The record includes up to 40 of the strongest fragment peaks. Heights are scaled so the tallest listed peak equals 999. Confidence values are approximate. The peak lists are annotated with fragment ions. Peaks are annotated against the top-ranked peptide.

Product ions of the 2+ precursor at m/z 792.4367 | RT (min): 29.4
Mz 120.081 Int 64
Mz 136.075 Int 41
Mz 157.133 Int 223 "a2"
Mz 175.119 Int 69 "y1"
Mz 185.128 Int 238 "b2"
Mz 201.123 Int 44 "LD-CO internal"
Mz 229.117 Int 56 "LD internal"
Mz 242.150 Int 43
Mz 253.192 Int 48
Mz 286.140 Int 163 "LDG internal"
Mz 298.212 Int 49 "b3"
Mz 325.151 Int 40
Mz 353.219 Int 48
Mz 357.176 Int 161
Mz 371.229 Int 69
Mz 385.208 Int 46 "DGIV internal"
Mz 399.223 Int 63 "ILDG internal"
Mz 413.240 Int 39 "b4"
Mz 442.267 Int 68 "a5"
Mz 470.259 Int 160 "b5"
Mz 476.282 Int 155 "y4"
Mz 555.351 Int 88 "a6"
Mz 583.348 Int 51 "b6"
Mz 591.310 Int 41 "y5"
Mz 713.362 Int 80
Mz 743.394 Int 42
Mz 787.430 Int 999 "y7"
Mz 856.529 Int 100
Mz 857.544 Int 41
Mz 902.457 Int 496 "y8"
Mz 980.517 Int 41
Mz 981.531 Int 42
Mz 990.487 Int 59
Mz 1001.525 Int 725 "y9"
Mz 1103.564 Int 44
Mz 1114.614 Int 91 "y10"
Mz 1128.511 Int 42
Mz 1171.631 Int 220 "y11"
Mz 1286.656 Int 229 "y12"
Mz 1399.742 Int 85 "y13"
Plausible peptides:
1. AILDGIVDPVDSTLR (prob. 0.99)
Backbone bonds with an ion: 10 of 14; Protein match: DNA-dependent protein kinase catalytic subunit (PRKDC, P78527); Measured neutral mass: 1582.859 Da; Order not fixed by the main ion series: A1-I2, P9-V10, S12-L14

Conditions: The sample analysed here came from Homo sapiens. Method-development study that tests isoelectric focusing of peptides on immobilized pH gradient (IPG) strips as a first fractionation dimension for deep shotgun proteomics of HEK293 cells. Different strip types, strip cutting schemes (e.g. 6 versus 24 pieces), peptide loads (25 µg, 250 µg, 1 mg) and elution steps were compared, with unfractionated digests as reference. The sample: run type: fraction series; strain: HEK293; material: cells; fraction: 04. Frag. method: HCD.